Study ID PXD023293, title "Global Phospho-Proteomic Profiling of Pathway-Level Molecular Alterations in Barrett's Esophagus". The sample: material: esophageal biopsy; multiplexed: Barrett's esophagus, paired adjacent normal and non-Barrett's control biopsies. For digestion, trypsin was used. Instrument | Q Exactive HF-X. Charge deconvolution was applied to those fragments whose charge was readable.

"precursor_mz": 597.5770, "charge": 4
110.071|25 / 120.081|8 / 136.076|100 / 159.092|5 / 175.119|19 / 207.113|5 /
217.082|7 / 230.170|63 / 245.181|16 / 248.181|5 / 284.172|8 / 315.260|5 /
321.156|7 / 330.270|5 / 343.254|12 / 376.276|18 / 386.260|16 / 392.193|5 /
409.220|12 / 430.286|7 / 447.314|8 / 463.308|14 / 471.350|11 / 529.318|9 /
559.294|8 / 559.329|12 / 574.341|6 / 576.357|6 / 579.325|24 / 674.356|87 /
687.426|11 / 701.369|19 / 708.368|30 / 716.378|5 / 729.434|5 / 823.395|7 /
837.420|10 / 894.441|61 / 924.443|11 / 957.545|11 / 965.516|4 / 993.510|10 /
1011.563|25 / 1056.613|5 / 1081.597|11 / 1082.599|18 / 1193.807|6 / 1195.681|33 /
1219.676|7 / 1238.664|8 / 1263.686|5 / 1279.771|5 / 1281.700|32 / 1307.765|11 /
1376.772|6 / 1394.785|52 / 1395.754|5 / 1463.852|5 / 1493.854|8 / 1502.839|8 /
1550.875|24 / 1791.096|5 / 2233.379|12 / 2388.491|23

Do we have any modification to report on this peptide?
Yes - a TMT 6/10/11-plex tag on the N-terminus and a TMT 6/10/11-plex tag on K9.

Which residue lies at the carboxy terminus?
The residue is arginine (R).

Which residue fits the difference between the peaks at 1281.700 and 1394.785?
The gap equals 113.085 and corresponds to leucine or isoleucine (L/I), which has a residue mass of 113.084.

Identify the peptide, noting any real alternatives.
1) [TMT6plex]-LSEDYGVLK[TMT6plex]TDEGIAYR [99%]

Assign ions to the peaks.
ion	m/z
immonium Y	136.076
y1	175.119
internal SE	217.082
intact tag	230.170
a1	315.260
y2-NH3	321.156
b1	343.254
y3-NH3	392.193
y3	409.220
b2	430.286
internal LK[TMT6plex]	471.350
b3	559.329
internal K[TMT6plex]TD	574.341
y5	579.325
b4	674.356
internal LK[TMT6plex]TD	687.426
y6	708.368
y7	823.395
b5	837.420
b6	894.441
y8	924.443
a7	965.516
b7	993.510
y9-H2O	1263.686
y9	1281.700
y10-H2O	1376.772
y10	1394.785
b9	1463.852
y11	1493.854
y12	1550.875

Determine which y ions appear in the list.
y1, y3, y5, y6, y7, y8, y9, y10, y11 and y12.

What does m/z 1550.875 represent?
m/z 1550.875 corresponds to y12, i.e. the last 12 residues (GVLKTDEGIAYR), charge 1+.